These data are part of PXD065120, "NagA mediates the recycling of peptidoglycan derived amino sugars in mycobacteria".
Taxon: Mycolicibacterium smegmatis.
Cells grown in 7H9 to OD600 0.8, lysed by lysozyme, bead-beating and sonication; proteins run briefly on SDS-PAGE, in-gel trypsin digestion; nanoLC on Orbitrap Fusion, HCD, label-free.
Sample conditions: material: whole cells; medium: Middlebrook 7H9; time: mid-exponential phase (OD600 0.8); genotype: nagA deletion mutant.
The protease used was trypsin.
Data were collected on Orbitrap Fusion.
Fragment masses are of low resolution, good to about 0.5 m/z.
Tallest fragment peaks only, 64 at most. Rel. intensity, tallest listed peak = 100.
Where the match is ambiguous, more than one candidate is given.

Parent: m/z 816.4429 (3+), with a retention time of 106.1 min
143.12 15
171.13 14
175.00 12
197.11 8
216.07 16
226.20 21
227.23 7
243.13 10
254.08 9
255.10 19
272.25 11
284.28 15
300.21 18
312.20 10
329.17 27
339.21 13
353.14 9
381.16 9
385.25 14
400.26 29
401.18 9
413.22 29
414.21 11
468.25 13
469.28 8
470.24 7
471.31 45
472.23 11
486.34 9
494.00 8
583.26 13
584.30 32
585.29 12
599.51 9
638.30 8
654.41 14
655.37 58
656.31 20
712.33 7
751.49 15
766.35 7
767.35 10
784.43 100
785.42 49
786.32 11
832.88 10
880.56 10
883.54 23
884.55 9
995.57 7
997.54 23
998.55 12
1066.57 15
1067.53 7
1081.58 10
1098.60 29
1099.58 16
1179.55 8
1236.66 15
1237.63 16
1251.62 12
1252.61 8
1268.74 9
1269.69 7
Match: IGIEPQIEDALGLTNVEAIAAGPR
Estimated confidence: secure
Close rivals: nothing close
Modified residues: none
Molecular formula: C107H179N29O36
Calculated mass: 2446.3068 Da
Error: +0.0 ppm
Observed mass: 2446.307 Da
Labelled peaks: a2 = 143.12 | b2 = 171.13 | y1 = 175.00 | y2 = 272.25 | b3 = 284.28 | y3-NH3 = 312.20 | y3 = 329.17 | a4 = 385.25 | y4 = 400.26 | y4+i = 401.18 | b4 = 413.22 | b4+i = 414.21 | y5 = 471.31 | y5+i = 472.23 | y6 = 584.30 | y6+i = 585.29 | b6 = 638.30 | y7 = 655.37 | y7+i = 656.31 | b7 = 751.49 | y8-H2O = 766.35 | y8 = 784.43 | y8+i = 785.42 | b8 = 880.56 | y9 = 883.54 | y9+i = 884.55 | b9 = 995.57 | y10 = 997.54 | y10+i = 998.55 | b10 = 1066.57 | b10+i = 1067.53 | y11-NH3 = 1081.58 | y11 = 1098.60 | y11+i = 1099.58 | b11 = 1179.55 | b12 = 1236.66 | y13 = 1268.74 | y13+i = 1269.69